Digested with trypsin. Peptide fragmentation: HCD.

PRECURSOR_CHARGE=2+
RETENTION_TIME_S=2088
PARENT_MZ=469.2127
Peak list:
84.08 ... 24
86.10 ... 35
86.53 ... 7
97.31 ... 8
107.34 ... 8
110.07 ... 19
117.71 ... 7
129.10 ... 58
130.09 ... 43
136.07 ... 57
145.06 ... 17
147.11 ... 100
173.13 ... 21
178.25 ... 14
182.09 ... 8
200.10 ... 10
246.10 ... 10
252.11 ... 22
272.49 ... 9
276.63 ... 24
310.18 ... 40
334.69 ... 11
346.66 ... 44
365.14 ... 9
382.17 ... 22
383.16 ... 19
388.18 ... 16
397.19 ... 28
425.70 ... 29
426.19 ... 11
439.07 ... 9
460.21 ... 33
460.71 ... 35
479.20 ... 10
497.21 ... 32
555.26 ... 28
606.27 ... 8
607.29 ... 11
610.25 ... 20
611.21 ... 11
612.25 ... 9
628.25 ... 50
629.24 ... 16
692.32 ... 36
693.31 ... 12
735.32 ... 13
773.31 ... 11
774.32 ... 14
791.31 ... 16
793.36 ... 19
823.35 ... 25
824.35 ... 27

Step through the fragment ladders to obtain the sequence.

The 2+ precursor ion, m/z 469.2127, has neutral mass 936.411 Da.

y ions, from the C-terminus, starting at water plus a proton (19.018):
y1 147.11: +128.09 = K
y2 310.18: +163.07 = Y
y4 555.26: +245.08 = a gap consistent with M + N
y5 692.32: +137.06 = H
y6 793.36: +101.04 = T
Last y -> MH+ (whole peptide): 144.06 = a gap consistent with G + S

b ladder, starting at 1.007 for a proton, read from the N-terminus:
b2 145.06: +144.05 = a gap consistent with G + S
b4 383.16: +238.10 = a gap consistent with H + T
b5 497.21: +114.05 = N
b6 628.25: +131.04 = M
b7 791.31: +163.06 = Y
Remainder from the last b ion to MH+ minus water: 128.10 = K

The steps fix [144.05 Da]THNMYK, where a mass stands for residues that they leave open.

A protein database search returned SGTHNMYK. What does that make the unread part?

144.05: SG, 144.053 by calculation
Its calculated mass is 936.412 Da, and the precursor gives 936.411.

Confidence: secure, 99%
Peak labels: {"imm K-NH3": 84.08, "imm H": 110.07, "y1-H2O": 129.10, "y1-NH3": 130.09, "imm Y": 136.07, "b2": 145.06, "y1": 147.11, "int. HN": 252.11, "y2": 310.18, "y5²⁺": 346.66, "b4": 383.16, "y6-H2O²⁺": 388.18, "y6²⁺": 397.19, "y7²⁺": 425.70, "p-H2O²⁺": 460.21, "p-H2O²⁺ 13C": 460.71, "b5-H2O": 479.20, "b5": 497.21, "y4": 555.26, "b6-H2O": 610.25, "b6-NH3": 611.21, "b6": 628.25, "y5": 692.32, "b7-H2O": 773.31, "b7": 791.31, "y6": 793.36}